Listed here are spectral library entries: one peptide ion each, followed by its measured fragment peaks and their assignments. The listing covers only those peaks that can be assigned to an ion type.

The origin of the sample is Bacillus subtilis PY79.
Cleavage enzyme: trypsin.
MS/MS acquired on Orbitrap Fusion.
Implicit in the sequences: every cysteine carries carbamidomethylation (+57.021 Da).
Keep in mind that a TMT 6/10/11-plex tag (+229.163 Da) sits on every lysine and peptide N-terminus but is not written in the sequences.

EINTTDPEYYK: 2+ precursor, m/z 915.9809
136.076 8 immonium Y
227.103 10 internal PE
230.171 85 intact tag
331.219 32 a_1
359.214 70 b_1
376.276 37 y_1
390.167 8 internal PEY
444.303 14 a_2
472.298 29 b_2
539.340 27 y_2
558.347 4 a_3
586.341 23 b_3
659.394 10 a_4
687.389 13 b_4
702.404 29 y_3
788.437 9 b_5
885.450 6 b_6-H2O
886.436 7 b_6-NH3
903.464 73 b_6
928.499 100 y_5
1043.521 4 y_6
1129.558 9 b_8
Probability correct: 0.99

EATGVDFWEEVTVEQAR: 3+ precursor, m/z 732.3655
102.055 4 immonium E
120.081 24 immonium F
159.092 44 immonium W
173.129 5 internal VT-CO
175.119 13 y_1
201.124 7 internal VT
230.170 14 intact tag
241.082 4 internal EE-H2O
259.093 5 internal EE
359.214 8 b_1
374.215 10 y_3
430.251 7 b_2
503.259 13 y_4
531.299 8 b_3
588.321 21 b_4
602.328 14 y_5
659.396 5 a_5
687.389 17 b_5
703.376 33 y_6
802.420 100 b_6
931.487 19 y_8
949.486 43 b_7
1042.517 4 y_9-H2O
1060.530 16 y_9
1135.558 8 b_8
1136.559 10 b_8 iso1
Probability correct: 0.99